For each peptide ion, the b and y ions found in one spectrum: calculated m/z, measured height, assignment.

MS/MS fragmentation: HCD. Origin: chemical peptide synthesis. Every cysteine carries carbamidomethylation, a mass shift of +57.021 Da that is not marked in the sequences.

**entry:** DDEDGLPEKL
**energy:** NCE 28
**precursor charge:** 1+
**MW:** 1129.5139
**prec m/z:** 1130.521
Product m/z	Abundance	label
486.2922	1000	y_4
656.3978	160	y_6
260.1969	120	y_2
645.2362	80	b_6
900.4673	80	y_8
532.1522	70	b_5
771.4247	40	y_7
1015.4942	40	y_9
599.3763	30	y_5
871.3316	20	b_8
360.1038	10	b_3
389.2395	10	y_3
742.2890	10	b_7

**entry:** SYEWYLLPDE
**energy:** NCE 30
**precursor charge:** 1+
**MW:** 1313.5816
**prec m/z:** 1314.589
Product m/z	Abundance	label
360.1401	1000	y_3
380.1452	730	b_3
729.2878	530	b_5
566.2245	470	b_4
842.3719	420	b_6
251.1026	400	b_2
473.2242	380	y_4
955.4560	200	b_7
263.0874	110	y_2

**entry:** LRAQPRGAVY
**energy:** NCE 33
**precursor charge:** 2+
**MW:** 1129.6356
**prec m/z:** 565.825
Product m/z	Abundance	label
475.2881	1000	b_9^2
861.4577	824	y_8
182.0812	765	y_1
361.7246	647	b_6^2
469.2881	574	b_4
425.7539	485	b_8^2
565.3093	441	y_5
662.3621	368	y_6
281.1496	353	y_2
790.4206	177	y_7
390.2354	103	b_7^2
341.2296	88	b_3